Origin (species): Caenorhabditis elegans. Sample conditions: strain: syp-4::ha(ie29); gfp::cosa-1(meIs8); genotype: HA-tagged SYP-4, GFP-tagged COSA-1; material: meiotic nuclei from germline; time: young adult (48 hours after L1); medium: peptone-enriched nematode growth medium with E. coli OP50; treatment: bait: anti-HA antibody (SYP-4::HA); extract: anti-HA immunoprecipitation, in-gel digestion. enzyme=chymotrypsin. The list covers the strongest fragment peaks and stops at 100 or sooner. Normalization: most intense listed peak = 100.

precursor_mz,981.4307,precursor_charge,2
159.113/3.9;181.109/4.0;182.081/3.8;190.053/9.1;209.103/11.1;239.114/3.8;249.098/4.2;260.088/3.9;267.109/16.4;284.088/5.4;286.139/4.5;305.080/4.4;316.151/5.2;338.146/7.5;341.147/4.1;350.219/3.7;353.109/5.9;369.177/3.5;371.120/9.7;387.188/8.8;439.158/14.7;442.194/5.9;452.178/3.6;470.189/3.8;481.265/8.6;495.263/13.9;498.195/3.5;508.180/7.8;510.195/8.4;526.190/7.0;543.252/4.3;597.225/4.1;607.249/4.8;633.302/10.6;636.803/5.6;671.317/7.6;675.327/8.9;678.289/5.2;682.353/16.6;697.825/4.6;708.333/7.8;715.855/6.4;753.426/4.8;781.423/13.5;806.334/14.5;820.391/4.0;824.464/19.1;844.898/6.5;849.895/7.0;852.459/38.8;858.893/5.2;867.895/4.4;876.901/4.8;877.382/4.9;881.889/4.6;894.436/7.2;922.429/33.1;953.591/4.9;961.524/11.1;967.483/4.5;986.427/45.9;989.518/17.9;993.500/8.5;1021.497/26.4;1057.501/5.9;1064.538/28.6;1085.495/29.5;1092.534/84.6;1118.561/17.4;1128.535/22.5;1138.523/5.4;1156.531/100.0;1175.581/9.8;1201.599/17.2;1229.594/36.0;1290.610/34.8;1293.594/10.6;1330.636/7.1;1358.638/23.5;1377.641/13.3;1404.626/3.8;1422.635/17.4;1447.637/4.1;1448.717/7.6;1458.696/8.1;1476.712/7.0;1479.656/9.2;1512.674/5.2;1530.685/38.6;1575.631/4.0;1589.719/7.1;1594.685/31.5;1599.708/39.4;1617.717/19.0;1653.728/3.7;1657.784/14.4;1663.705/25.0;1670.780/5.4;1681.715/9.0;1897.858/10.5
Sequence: (+42.01)-M(+15.99)DPIREGEVAHEGDSVY
Assignment confidence: confident, 99%
Elemental formula: C82H124N22O32S
Monoisotopic mass: 1960.8473 Da
Error: -0.2 ppm
Explained intensity: 54%
Bonds covered: 13 of 16
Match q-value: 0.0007
Protein match: Cyclin-dependent kinase 1 (cdk-1, P34556)
Residues: 1-17
Annotated peaks:
* 182.081 = y1
* 190.053 = b1
* 260.088 = internal GDS
* 286.139 = internal GEV
* 305.080 = b2
* 338.146 = internal AHE
* 439.158 = internal HEGD
* 543.252 = b9++
* 671.317 = b5
* 682.353 = internal PIREGE
* 806.334 = y7
* 820.391 = y15-H2O++
* 881.889 = b16-H2O++
* 922.429 = b8-CH4SO
* 986.427 = b8
* 1021.497 = b9-CH4SO
* 1057.501 = a9
* 1085.495 = b9
* 1092.534 = b10-CH4SO
* 1128.535 = a10
* 1138.523 = b10-H2O
* 1156.531 = b10
* 1229.594 = b11-CH4SO
* 1293.594 = b11
* 1358.638 = b12-CH4SO
* 1404.626 = b12-H2O
* 1422.635 = b12
* 1447.637 = y13
* 1479.656 = b13
* 1530.685 = b14-CH4SO
* 1594.685 = b14
* 1617.717 = b15-CH4SO
* 1653.728 = a15
* 1657.784 = y15
* 1663.705 = b15-H2O
* 1681.715 = b15